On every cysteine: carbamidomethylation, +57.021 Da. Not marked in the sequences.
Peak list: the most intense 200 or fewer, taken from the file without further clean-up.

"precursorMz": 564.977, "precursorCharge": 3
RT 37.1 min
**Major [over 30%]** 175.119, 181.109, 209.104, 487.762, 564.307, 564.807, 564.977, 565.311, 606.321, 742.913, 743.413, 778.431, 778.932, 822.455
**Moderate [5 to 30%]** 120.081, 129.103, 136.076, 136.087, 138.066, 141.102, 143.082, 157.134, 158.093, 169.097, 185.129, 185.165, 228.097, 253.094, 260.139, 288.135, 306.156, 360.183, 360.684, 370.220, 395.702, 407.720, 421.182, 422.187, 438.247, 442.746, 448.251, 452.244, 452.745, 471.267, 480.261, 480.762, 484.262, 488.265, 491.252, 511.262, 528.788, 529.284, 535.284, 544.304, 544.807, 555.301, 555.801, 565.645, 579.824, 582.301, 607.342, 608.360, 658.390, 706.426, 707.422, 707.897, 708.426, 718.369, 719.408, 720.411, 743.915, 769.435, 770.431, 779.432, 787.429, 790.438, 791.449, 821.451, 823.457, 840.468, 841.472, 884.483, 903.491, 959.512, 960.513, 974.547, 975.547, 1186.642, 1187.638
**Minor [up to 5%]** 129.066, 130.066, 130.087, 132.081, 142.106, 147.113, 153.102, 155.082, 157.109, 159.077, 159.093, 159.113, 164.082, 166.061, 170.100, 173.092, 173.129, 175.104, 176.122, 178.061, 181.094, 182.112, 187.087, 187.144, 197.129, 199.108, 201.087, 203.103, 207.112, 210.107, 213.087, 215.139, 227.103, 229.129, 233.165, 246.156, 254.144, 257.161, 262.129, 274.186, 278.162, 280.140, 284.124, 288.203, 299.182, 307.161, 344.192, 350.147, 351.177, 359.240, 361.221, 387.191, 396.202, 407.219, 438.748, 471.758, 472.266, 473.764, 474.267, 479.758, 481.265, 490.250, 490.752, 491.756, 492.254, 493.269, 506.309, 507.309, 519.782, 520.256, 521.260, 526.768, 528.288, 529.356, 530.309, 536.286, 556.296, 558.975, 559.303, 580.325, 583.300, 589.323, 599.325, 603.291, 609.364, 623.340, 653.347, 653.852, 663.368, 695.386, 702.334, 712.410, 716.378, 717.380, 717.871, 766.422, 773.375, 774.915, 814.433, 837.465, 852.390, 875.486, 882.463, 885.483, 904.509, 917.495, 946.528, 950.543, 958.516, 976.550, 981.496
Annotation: 143.082 = int AA, 157.109 = y1-18, 157.134 = int AL-28, 158.093 = y1-17, 159.077 = int AS, 175.119 = y1, 176.122 = y1+i, 181.109 = a2, 182.112 = a2+i, 185.129 = int AL, 209.104 = b2, 210.107 = b2+i, 213.087 = int PD, 254.144 = b5^2, 257.161 = y2-17, 262.129 = b3-18, 274.186 = y2, 280.140 = b3, 284.124 = int PDA, 299.182 = int AAR, 344.192 = y3-17, 351.177 = b4, 360.183 = b7^2, 360.684 = b7^2+i, 361.221 = y3, 370.220 = int AAAR, 387.191 = b8-17^2, 395.702 = b8^2, 396.202 = b8^2+i, 448.251 = y4, 452.244 = b9^2, 452.745 = b9^2+i, 487.762 = b10^2, 488.265 = b10^2+i, 490.250 = b5-17, 535.284 = y5, 536.286 = y5+i, 544.304 = b11^2, 544.807 = b11^2+i, 558.975 = parent-18^3, 564.977 = parent^3, 565.311 = parent^3+i, 565.645 = parent^3+2i, 579.824 = b12^2, 580.325 = b12^2+i, 606.321 = y6, 623.340 = b13^2, 663.368 = y13-17^2, 702.334 = b7-17, 719.408 = y7, 720.411 = y7+i, 742.913 = y15^2, 743.413 = y15^2+i, 743.915 = y15^2+2i, 773.375 = b8-17, 778.431 = y16^2, 778.932 = y16^2+i, 779.432 = y16^2+2i, 790.438 = y8, 1186.642 = y12, 1187.638 = y12+i
Likeliest peptide: HAAARPDALALASSSVR (confidence 99%)
PTMs: none | Elemental formula: C71H121N25O23 | Monoisotopic mass: 1691.9067 Da | Explained intensity: 49% | Backbone bonds with an ion: 15 of 16 | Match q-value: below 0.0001 | From protein: Non-ribosomal peptide synthase/polyketide synthase (MXAN_4299, Q1D4E9) | Protein positions: 546-562 | Species: Myxococcus xanthus | Neutral mass: 1691.909 Da | Order taken from the database: P6-D7
Probably mixed in: TWAGLQPAQR (2+, m/z 564.30): 288.135 = b2, 471.267 = y4, 599.325 = y5, 712.410 = y6, 769.435 = y7, 840.468 = y8

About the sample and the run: The sample derives from Myxococcus xanthus DK 1622. The sample: strain: DK1622 derivative. Peptides were produced with trypsin as the protease. The peptides were measured on Q Exactive.